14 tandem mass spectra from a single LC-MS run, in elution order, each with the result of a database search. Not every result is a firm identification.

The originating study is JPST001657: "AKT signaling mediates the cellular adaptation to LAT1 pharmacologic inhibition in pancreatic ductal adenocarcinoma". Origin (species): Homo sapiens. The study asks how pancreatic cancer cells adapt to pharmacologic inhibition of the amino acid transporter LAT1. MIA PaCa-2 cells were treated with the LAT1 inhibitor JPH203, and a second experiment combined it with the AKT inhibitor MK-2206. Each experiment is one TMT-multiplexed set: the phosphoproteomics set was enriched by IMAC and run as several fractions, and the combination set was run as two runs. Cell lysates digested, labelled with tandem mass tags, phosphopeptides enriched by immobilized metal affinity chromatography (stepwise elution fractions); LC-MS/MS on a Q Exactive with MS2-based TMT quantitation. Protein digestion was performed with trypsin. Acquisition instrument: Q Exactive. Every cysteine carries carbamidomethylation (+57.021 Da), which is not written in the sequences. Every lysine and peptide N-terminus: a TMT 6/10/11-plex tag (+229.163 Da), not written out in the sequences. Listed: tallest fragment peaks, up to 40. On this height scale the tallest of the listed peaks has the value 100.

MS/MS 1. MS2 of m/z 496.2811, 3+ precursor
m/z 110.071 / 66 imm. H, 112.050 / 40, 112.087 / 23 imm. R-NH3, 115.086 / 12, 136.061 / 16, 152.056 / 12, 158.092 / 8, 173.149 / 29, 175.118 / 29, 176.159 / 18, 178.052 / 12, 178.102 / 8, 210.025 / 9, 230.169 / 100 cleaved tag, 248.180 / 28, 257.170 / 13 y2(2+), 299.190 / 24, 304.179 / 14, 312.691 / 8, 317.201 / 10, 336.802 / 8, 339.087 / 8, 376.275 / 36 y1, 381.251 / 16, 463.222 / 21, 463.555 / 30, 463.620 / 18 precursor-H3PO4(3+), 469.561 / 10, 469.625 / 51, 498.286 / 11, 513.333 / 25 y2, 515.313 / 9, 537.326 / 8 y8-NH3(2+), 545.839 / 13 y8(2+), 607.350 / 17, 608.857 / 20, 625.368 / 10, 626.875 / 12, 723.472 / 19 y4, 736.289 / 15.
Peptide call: S[+79.9663]PGGRPIHK (99%)
Modified residues: phosphorylation on S1 | Elemental formula: C57[13C]8H110N17[15N]2O18P | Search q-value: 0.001 | Observed mass: 1485.821 Da

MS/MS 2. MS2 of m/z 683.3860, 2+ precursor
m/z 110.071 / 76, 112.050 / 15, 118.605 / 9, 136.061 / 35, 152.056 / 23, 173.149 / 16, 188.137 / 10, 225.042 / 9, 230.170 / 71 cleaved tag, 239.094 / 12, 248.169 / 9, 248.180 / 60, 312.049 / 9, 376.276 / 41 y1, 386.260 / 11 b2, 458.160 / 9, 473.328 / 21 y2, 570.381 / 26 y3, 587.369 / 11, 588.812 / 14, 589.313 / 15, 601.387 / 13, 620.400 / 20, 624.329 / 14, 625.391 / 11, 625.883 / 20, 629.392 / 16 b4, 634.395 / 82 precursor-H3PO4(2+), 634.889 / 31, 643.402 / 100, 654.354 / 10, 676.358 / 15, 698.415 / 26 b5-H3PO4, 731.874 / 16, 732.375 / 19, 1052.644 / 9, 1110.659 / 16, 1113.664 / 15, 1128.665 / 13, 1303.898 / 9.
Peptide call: GVSRS[+79.9663]PPK (95%)
Modified residues: phosphorylation on S5 | Elemental formula: C51[13C]8H103N14[15N]2O18P | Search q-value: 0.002 | Observed mass: 1364.757 Da

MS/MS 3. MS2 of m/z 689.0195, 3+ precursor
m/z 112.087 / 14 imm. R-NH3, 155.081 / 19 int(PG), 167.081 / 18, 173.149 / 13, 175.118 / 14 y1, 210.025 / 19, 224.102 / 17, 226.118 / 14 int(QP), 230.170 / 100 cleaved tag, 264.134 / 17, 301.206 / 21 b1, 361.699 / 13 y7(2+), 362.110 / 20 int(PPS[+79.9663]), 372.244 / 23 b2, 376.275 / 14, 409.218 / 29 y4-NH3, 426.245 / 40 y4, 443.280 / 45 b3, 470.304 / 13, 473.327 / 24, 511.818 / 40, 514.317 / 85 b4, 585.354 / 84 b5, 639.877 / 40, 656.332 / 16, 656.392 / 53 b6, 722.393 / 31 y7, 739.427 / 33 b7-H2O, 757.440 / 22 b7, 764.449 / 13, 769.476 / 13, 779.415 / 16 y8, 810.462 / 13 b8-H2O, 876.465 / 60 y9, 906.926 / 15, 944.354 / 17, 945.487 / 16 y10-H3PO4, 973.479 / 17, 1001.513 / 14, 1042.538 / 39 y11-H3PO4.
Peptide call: AAAAAATAPPS[+79.9663]PGPAQPGPR (99%)
Modified residues: phosphorylation on S11 | Elemental formula: C84[13C]4H143N25[15N]O29P | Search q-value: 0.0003 | Observed mass: 2064.037 Da

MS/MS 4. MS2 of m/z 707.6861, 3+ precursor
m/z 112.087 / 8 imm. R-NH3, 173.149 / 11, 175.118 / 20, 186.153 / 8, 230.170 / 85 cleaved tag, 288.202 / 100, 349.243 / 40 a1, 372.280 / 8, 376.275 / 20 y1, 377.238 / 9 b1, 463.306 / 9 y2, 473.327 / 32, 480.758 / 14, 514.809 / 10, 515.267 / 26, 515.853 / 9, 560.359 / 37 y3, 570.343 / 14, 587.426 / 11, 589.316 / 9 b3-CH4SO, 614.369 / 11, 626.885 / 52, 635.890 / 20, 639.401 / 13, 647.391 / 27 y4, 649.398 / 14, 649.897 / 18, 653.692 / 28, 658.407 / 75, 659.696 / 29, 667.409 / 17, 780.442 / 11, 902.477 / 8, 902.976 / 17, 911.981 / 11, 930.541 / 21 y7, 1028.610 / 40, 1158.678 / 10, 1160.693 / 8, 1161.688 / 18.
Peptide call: FM[+15.9949]EQSRS[+79.9663]PSVSPSK (65%); else FM[+15.9949]EQS[+79.9663]RSPSVSPSK (25%)
Observed mass: 2120.036 Da

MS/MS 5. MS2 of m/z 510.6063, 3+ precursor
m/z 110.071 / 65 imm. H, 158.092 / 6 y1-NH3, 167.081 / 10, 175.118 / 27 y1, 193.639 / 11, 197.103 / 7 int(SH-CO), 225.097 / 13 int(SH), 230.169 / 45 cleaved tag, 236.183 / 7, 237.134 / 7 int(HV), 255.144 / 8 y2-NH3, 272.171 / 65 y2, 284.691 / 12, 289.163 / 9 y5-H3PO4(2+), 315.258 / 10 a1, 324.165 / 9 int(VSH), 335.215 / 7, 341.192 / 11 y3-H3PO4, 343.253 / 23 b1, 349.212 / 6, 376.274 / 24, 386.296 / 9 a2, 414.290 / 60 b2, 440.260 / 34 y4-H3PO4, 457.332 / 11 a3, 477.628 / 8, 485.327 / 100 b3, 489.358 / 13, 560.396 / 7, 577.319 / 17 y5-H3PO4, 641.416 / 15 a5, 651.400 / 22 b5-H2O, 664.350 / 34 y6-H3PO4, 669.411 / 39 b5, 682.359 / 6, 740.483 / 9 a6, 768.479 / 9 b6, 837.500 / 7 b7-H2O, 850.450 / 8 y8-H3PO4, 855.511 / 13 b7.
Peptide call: LAAPSVSHVS[+79.9663]PR (99%)
Modified residues: phosphorylation on S10 | Elemental formula: C61[13C]4H110N18[15N]O21P | Observed mass: 1528.797 Da

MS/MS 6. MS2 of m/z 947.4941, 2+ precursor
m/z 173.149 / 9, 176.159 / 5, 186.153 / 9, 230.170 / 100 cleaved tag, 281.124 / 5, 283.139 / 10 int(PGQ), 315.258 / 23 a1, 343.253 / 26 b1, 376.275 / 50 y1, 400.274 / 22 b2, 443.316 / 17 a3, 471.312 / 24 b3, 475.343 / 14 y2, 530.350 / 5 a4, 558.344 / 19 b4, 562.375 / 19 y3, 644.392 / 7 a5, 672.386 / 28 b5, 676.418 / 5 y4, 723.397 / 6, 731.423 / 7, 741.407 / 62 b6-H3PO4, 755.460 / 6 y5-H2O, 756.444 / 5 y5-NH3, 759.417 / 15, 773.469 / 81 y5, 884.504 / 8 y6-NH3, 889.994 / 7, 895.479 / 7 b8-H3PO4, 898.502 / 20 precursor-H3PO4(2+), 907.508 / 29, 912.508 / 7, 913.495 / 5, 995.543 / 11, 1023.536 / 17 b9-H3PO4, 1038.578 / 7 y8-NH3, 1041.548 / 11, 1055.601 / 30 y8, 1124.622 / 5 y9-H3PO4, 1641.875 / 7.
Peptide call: LGASNS[+79.9663]PGQPNSVK (99%)
Modified residues: phosphorylation on S6 | Elemental formula: C72[13C]8H135N20[15N]2O28P | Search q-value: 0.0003 | Observed mass: 1892.974 Da

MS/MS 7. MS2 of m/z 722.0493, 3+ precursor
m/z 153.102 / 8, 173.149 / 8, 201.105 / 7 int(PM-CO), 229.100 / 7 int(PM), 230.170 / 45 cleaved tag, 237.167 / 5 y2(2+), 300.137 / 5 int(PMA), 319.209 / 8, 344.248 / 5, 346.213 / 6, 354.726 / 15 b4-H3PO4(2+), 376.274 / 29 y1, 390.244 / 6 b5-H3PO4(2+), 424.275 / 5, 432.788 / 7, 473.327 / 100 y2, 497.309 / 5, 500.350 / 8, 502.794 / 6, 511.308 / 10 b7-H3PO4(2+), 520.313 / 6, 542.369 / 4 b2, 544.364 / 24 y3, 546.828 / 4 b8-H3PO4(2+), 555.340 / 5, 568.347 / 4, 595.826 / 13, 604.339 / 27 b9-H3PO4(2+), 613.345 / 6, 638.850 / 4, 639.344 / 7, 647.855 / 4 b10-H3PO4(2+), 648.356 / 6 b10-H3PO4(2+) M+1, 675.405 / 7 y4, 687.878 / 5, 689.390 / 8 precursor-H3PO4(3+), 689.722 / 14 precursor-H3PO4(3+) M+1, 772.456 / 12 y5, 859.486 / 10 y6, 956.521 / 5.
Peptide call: RRPS[+79.9663]ALEADSPMAPK (99%)
Modified residues: phosphorylation on S4 | Elemental formula: C84[13C]8H157N24[15N]2O29PS | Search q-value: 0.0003 | Observed mass: 2163.126 Da

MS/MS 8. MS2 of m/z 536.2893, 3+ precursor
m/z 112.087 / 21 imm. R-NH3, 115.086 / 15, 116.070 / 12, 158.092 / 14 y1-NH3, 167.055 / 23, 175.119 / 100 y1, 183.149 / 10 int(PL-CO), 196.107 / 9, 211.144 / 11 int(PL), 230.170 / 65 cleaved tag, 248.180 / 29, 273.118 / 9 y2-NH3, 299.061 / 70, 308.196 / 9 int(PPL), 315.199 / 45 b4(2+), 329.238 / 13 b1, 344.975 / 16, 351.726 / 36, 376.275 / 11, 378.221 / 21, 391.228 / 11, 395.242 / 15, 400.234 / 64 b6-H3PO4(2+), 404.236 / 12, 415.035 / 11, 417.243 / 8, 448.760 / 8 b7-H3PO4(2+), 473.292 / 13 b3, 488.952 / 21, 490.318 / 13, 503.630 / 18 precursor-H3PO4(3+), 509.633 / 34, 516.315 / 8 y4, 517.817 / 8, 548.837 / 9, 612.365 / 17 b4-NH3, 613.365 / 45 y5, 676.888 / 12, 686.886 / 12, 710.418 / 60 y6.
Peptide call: VSGRTS[+79.9663]PPLLDR (90%); else VSGRT[+79.9663]SPPLLDR (10%)
Modified residues: phosphorylation on S6 | Elemental formula: C63[13C]4H117N19[15N]O23P | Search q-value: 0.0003 | Observed mass: 1605.846 Da

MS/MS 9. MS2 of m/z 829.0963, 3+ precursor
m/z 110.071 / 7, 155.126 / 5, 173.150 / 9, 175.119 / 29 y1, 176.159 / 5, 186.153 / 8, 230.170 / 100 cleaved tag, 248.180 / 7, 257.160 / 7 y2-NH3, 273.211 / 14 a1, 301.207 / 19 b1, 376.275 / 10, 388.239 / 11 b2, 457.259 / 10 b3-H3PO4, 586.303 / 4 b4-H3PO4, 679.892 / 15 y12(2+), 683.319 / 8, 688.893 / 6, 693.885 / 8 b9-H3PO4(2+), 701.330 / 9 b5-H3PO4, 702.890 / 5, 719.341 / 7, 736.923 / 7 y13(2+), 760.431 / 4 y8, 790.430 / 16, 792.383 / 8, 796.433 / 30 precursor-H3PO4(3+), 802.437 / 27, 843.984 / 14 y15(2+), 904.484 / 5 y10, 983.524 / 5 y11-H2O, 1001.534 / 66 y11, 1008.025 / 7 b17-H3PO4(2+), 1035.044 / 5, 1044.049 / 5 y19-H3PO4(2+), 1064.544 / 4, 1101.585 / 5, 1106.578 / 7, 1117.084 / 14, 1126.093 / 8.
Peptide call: ASS[+79.9663]EDTLNKPGSTAASGVVR (80%); else ASSEDT[+79.9663]LNKPGSTAASGVVR (15%)
Observed mass: 2484.267 Da

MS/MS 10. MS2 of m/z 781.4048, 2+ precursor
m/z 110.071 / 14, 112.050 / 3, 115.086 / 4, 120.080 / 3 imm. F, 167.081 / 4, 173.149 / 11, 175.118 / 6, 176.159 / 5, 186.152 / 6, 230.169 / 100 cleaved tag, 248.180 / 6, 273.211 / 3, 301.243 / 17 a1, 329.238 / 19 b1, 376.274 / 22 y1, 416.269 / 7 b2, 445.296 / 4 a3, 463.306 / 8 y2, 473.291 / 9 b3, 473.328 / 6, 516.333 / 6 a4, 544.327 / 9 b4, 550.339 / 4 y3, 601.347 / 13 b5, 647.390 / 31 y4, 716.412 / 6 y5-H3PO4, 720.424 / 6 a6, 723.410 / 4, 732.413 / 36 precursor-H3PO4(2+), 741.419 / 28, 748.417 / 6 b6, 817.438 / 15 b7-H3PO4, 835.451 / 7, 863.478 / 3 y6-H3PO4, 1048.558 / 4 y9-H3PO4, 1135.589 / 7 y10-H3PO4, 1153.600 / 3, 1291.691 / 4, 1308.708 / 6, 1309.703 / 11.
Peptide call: VSGAGFS[+79.9663]PSSK (99%)
Modified residues: phosphorylation on S7 | Elemental formula: C60[13C]8H111N14[15N]2O23P | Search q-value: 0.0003 | Observed mass: 1560.795 Da

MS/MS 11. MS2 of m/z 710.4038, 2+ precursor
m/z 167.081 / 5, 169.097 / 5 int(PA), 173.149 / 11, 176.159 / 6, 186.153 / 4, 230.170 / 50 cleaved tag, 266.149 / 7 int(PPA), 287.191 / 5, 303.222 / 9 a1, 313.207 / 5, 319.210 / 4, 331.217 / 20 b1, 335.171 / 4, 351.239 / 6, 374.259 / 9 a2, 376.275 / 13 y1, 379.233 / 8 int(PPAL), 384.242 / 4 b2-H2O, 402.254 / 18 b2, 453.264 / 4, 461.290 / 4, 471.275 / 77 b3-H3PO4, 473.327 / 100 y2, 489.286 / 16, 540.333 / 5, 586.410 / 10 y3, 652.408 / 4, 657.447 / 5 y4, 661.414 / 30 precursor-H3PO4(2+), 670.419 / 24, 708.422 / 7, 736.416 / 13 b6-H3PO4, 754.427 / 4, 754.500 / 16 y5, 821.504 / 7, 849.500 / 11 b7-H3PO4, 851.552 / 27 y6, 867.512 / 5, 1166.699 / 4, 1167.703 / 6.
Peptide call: TAS[+79.9663]PPALPK (99%)
Modified residues: phosphorylation on S3 | Elemental formula: C56[13C]8H109N12[15N]2O19P | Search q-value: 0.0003 | Observed mass: 1418.793 Da

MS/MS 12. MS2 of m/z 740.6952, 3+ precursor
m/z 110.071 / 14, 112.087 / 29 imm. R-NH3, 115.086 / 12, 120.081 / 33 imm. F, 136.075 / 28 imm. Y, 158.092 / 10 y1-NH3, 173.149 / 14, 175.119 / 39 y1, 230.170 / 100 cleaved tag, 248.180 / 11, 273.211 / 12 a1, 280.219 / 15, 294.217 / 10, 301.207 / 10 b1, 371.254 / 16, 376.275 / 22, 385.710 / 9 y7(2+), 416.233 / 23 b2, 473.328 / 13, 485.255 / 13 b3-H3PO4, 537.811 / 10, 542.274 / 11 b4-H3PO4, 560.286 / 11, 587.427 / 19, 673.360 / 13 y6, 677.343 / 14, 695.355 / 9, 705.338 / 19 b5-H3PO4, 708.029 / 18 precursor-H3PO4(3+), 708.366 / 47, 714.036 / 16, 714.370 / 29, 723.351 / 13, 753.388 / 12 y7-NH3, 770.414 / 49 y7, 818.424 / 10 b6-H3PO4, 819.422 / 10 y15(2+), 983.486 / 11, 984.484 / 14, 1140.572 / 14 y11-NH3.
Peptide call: ADS[+79.9663]GYLFSGSRPPSQVSR (95%)
Modified residues: phosphorylation on S3 | Elemental formula: C90[13C]4H148N26[15N]O33P | Observed mass: 2219.064 Da

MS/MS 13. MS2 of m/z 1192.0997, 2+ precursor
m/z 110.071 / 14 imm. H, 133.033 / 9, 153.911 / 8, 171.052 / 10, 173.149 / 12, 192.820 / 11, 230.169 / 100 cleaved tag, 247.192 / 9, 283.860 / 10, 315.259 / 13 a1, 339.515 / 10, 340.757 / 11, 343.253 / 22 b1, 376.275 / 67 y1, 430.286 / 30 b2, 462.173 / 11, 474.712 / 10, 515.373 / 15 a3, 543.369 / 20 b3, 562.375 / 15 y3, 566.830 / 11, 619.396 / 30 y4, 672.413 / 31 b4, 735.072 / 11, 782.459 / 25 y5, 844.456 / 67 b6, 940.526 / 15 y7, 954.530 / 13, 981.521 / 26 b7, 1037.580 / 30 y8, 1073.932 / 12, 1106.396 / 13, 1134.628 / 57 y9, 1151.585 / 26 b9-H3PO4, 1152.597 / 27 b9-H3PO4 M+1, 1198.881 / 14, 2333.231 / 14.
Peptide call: LSLEGDHST[+79.9663]PPSAYGSVK (90%); else LSLEGDHS[+79.9663]TPPSAYGSVK (10%)
Modified residues: phosphorylation on T9 | Elemental formula: C96[13C]8H166N23[15N]2O36P | Observed mass: 2382.185 Da

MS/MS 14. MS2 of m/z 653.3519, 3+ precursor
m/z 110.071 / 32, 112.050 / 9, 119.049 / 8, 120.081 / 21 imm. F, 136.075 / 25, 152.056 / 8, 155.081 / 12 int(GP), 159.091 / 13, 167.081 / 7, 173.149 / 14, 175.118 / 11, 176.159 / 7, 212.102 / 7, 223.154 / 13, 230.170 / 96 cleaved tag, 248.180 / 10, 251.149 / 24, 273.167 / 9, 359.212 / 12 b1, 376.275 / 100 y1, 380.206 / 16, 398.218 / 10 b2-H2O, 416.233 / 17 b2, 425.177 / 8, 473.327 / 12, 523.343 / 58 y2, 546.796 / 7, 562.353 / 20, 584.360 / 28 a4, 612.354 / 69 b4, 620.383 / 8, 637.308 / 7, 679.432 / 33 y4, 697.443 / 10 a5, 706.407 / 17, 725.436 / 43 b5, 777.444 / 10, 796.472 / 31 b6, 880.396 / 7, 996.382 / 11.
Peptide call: EGPVLATS[+79.9663]SGAGVFK (40%); else EGPVLATSS[+79.9663]GAGVFK (30%); else EGPVLAT[+79.9663]SSGAGVFK (25%)
Observed mass: 1957.034 Da